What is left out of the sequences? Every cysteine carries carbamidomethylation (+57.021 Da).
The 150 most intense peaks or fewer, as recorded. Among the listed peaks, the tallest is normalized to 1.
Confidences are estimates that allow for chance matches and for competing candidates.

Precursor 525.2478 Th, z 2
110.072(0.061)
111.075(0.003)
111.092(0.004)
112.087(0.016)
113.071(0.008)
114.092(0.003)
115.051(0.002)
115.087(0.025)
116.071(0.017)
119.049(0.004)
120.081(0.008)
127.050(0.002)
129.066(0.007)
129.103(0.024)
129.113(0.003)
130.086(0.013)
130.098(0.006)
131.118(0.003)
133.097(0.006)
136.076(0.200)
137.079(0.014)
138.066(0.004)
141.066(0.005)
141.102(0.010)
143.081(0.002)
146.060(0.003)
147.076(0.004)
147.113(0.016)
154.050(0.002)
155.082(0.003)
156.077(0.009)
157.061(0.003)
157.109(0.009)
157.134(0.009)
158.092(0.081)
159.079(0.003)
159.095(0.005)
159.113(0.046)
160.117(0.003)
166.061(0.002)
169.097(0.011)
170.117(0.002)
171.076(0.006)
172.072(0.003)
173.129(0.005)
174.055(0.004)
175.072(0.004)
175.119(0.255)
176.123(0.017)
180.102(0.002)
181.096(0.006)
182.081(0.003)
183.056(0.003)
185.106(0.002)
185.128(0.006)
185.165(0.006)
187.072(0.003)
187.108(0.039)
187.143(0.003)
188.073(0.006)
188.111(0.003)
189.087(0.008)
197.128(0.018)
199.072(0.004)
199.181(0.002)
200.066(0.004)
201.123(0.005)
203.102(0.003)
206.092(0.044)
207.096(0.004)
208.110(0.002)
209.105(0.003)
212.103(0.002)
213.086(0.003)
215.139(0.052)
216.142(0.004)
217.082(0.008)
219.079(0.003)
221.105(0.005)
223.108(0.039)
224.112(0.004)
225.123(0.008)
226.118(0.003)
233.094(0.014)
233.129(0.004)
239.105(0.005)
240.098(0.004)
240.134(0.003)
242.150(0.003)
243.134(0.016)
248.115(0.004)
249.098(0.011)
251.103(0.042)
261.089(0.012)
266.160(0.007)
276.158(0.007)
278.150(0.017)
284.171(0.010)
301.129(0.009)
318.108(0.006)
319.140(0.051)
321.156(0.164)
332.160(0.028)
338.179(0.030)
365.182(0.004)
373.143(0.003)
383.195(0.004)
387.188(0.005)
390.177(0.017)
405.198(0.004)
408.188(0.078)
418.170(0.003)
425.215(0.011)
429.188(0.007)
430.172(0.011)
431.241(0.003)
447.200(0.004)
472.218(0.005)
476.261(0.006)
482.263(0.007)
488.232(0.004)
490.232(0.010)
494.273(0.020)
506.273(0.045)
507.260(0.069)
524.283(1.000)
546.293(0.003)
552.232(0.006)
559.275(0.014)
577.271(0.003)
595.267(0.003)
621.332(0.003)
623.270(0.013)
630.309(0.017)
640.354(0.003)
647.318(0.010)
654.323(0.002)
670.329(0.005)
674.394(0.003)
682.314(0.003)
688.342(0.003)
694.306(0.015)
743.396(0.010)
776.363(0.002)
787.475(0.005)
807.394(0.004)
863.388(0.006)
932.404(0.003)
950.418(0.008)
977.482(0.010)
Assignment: VSSESLQHY, probability 70%
Neutral mass: 1048.481 Da
Assignments:
y1: 182.081
y2: 319.140
y3: 447.200
y5: 647.318
y6: 776.363
y7: 863.388
y8: 950.418
b2: 187.108
y2-H2O: 301.129
y3-H2O: 429.188
y3-NH3: 430.172
y8-H2O: 932.404
b2-H2O: 169.097
a2: 159.113
immonium H: 110.072
immonium Y: 136.076
immonium H 13C: 111.075
immonium Y 13C: 137.079
a2 13C: 160.117
b2 13C: 188.111

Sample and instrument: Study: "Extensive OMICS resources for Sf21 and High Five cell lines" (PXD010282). Species in the dataset: Spodoptera frugiperda and Trichoplusia ni. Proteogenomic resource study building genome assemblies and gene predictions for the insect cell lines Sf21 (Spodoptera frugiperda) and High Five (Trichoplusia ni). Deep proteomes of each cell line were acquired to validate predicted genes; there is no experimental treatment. Conditions of this sample: strain: Sf21; material: cells; extract: tryptic peptides, high pH reversed-phase prefractionated; method: MaxQuant Andromeda peak list, HCD FTMS. Digestion: trypsin. The software merged each recognised isotope cluster into one peak at charge 1.